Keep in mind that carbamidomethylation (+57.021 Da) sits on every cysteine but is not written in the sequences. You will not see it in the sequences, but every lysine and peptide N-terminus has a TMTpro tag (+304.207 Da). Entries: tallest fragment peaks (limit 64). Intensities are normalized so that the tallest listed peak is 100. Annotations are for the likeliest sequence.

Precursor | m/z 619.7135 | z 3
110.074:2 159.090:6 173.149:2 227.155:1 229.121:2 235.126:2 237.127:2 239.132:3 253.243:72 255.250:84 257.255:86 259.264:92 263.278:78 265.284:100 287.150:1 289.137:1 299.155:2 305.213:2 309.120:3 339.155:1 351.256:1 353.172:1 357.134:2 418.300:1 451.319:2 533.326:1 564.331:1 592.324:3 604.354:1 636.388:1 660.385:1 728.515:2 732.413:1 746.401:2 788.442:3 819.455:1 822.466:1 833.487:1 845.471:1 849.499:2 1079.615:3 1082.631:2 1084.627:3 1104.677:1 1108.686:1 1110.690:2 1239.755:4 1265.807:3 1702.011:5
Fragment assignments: 451.319 y1, 1265.807 y6, 592.324 b3, 746.401 b5, 845.471 b6, 564.331 a3, 305.213 whole tag
What it could be:
1. EGTPGVEKK (90%)
Modifications: only the fixed ones | Chemical formula: C64[13C]21H144N14[15N]6O24 | Calculated monoisotopic mass: 1856.1189 Da | Error: -0.1 ppm | Share of listed intensity explained: 2% | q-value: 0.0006 | Observed mass: 1856.119 Da | Residues whose order the peaks leave open: E1-T3, P4-G5, E7-K8

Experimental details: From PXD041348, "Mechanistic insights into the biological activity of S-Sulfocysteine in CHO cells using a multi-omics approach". Biological source: Cricetulus griseus. The study examines how S-sulfocysteine, a cysteine derivative used in feeds, is taken up and metabolized by antibody-producing CHO-K1 GS cells during a fed-batch process. Cells fed cysteine or S-sulfocysteine were sampled over culture days for metabolomics and TMT-based proteomics. These runs are high-pH fractions of one TMT-multiplexed day-10 proteome sample. Sample details: run type: fraction series; strain: CHO-K1 GS; material: cells; extract: tryptic peptides, high pH reversed-phase fraction; fraction: fraction 3. Peptides were produced with trypsin as the protease. Data acquired on timsTOF Pro.